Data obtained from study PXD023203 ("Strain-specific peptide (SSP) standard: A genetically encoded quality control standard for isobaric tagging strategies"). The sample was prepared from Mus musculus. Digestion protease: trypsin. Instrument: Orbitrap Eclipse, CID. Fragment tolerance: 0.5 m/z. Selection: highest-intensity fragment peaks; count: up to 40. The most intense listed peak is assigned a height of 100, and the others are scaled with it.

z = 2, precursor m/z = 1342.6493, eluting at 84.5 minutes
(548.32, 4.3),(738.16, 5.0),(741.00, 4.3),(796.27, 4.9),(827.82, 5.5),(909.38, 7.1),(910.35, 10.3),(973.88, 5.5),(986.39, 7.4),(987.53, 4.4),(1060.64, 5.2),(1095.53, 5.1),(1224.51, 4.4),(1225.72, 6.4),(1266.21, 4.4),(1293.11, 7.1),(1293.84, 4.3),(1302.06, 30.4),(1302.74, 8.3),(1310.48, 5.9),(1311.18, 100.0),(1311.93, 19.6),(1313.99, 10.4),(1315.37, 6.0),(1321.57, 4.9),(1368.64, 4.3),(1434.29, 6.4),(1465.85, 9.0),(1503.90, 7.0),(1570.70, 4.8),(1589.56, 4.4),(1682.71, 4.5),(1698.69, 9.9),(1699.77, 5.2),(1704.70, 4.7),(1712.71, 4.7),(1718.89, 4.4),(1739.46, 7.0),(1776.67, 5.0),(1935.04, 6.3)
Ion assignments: 986.39 y6, 1589.56 y11, 548.32 b2, 796.27 b4, 909.38 b5, 1095.53 b7, 1224.51 b8, 1698.69 b12, 1310.48 b9-NH3, 987.53 y6 iso1, 1699.77 b12 iso1
Possible peptides: {"[TMTpro]-NEFTLGEECELETM[Oxidation]TGEK[TMTpro]": "good"}
Modified residues: a TMTpro tag on the N-terminus, oxidation on M14 and a TMTpro tag on K18
Formula: C101[13C]14H184N22[15N]4O42S2
Explained intensity: 17%
Protein match: Fatty acid-binding protein, liver (Fabp1, P12710)
Protein's organism: Mus musculus
Precursor neutral mass: 2683.284 Da
Order not shown by the fragments: N1-E2, F3-T4, G6-E7, C9-E12, T13-K18